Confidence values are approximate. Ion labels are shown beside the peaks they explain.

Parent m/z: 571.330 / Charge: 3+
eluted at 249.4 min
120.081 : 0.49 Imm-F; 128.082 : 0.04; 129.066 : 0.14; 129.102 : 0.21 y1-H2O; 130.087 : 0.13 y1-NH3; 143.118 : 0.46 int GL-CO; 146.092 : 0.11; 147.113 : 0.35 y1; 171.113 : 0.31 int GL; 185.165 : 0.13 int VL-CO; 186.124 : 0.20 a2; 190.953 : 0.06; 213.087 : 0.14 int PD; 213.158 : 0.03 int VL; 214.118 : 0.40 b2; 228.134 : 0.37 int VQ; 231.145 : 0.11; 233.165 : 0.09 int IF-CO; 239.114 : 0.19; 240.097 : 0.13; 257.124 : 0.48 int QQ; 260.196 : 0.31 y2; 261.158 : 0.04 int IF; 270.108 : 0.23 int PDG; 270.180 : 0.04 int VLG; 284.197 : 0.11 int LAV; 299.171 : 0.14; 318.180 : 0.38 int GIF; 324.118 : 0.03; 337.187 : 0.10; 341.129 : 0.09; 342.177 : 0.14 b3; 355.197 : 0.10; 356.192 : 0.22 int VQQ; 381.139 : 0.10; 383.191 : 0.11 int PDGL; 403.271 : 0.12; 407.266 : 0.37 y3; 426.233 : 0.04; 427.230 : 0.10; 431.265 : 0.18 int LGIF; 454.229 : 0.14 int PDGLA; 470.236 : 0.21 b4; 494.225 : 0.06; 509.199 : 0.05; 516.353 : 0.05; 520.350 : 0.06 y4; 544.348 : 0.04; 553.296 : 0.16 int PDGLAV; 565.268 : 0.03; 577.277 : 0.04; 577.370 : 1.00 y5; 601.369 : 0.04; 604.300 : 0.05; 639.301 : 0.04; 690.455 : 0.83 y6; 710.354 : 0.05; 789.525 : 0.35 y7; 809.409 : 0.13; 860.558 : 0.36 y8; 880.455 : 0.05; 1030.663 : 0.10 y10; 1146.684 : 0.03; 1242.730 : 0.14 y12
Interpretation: (carb)-AVQQPDGLAVLGIFLK 99%
Mods: carbamylation on the N-terminus
Elemental formula: C79H130N20O22
Explained intensity: 80%
From protein: Carbonic anhydrase 2 (CA2, P00918)
Location: 133-148
Protein's organism: Homo sapiens
Measured neutral mass: 1710.968 Da

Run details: In terms of species, the sample is from Homo sapiens. Digestion enzyme: trypsin. Dissociation method: HCD.